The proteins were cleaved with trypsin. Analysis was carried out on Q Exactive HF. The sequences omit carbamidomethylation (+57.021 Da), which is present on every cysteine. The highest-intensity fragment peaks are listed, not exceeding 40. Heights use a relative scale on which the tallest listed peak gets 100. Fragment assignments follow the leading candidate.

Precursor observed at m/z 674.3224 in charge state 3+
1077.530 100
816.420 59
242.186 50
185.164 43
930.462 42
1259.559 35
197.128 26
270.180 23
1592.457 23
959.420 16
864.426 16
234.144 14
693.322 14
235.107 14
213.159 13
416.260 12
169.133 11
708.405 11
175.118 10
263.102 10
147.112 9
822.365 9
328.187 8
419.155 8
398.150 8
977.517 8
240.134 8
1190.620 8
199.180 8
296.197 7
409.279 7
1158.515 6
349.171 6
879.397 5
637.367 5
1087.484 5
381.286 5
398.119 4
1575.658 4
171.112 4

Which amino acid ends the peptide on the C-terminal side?
Lysine, written K.

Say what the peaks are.
147.112 [y1], 234.144 [y2], 349.171 [y3], 693.322 [y6], 822.365 [y7], 959.420 [y8], 1087.484 [y9], 1158.515 [y10], 1259.559 [y11], 213.159 [b2], 328.187 [b3], 185.164 [a2]

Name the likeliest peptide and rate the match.
VIDFSSITAQHECAIDSK 99%

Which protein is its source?
Ig-like domain-containing protein (A0A5K4ECL2), residues 133 to 150 (not unique: other genes encoding it, 1).

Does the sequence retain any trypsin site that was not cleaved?
None were missed.

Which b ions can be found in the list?
b2 and b3.

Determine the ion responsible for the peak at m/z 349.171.
Peak at m/z 349.171, assigned y3: the last 3 residues (DSK), charge 1+.